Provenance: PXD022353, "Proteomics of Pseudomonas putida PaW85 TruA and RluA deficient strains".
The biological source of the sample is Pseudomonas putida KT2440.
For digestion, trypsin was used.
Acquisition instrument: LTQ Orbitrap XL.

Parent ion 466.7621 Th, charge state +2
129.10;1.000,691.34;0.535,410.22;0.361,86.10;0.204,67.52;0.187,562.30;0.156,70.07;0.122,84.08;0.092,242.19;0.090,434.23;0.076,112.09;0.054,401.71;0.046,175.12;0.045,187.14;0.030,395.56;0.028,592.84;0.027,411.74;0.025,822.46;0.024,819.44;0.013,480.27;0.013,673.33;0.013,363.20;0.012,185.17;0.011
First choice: LKEQASTR [0.99]
Mods: none
Monoisotopic mass: 931.5087 Da
Precursor error: +1.0 ppm
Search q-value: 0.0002
Fragment ions:
84.08,imm. K-17
86.10,imm. L/I
112.09,imm. R-17
175.12,y1
242.19,b2
363.20,y3
401.71,y7-17(2+)
410.22,y7(2+)
434.23,y4
562.30,y5
673.33,y6-18
691.34,y6
819.44,y7